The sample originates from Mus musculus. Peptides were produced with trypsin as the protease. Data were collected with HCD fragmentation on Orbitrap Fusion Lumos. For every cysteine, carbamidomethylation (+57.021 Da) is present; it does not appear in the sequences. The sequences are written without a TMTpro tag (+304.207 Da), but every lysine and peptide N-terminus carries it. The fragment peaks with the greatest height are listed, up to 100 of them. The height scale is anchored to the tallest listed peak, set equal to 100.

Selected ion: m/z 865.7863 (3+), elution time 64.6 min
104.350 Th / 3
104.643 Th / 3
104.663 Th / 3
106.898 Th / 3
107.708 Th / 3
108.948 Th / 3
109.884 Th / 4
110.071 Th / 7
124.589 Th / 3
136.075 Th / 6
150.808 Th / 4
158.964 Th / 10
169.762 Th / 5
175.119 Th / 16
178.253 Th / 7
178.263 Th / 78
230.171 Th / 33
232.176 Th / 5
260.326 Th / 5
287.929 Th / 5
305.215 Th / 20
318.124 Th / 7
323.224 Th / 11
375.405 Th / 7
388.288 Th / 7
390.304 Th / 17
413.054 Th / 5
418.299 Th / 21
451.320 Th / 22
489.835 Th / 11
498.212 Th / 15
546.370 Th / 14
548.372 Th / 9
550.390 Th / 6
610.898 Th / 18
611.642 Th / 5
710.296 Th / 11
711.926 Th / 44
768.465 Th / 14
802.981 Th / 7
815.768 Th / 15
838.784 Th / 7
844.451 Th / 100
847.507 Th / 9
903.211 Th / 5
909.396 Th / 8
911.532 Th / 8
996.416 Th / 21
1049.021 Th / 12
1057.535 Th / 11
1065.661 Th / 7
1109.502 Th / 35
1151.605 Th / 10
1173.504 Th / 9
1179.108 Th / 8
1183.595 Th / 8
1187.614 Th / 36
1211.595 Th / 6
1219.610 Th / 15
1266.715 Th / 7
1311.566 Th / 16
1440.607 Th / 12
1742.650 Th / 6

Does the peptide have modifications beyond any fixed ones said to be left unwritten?
Reportable modification: yes; oxidation on M12.

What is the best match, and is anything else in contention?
{"IQKLESDISAQM[Oxidation]EYCR": "high"}

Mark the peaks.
[(175.119, "y1"), (498.212, "y3"), (1173.504, "y9"), (418.299, "b1"), (489.835, "b3 2+"), (546.370, "b4 2+"), (610.898, "b5 2+"), (711.926, "b7 2+"), (768.465, "b8 2+"), (847.507, "b10 2+"), (911.532, "b11 2+"), (318.124, "y2-NH3"), (710.296, "y5-CH4SO"), (996.416, "y8-CH4SO"), (1109.502, "y9-CH4SO"), (1311.566, "y11-CH4SO"), (1440.607, "y12-CH4SO"), (802.981, "b9-H2O 2+"), (390.304, "a1"), (844.451, "precursor-CH4SO 3+"), (136.075, "imm Y"), (305.215, "cleaved tag")]